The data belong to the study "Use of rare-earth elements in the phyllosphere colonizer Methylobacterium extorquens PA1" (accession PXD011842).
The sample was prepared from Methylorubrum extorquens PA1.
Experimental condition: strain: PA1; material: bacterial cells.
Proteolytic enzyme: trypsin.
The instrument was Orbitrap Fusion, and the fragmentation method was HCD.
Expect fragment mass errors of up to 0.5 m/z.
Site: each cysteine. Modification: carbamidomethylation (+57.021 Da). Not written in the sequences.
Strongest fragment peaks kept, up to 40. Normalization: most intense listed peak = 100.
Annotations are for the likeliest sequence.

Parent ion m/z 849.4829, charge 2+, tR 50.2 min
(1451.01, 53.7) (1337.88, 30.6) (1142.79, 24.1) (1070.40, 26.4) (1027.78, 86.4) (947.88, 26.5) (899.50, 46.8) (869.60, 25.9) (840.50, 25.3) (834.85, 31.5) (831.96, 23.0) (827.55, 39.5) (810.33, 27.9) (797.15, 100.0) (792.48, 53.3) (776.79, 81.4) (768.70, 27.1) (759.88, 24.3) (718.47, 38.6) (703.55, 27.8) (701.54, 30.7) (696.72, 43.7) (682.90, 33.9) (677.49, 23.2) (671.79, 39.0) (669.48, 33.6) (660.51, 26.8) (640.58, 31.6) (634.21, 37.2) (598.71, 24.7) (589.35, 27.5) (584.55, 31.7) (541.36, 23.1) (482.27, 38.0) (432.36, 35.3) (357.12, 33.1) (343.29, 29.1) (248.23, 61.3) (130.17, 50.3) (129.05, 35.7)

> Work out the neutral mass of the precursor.
The m/z less the proton mass (1.00728), all multiplied by 2, is 1696.951 Da.

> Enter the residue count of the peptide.
17 residues.

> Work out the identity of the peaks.
248.23 y2 +TK, 432.36 y4 +AI, 671.79 y7 +PAA, 343.29 b3 +ARD, 701.54 b7, 1027.78 b10 +NVL, 598.71 b12++ +PA, 634.21 b13++ +A, 1337.88 b14 +A, 1451.01 b15 +I, 776.79 b16++ +T, 584.55 b6-H2O, 660.51 b14-H2O++, 669.48 b14++ or y14-H2O++, 840.50 prec-H2O++

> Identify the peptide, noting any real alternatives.
ARDTASVNVLPAAAITK
Probability correct: 99%
Close rivals: none in contention

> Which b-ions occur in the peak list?
b3, b7, b10, b12, b13, b14, b15 and b16.

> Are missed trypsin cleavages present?
Yes, 1; the enzyme did not cut after R2.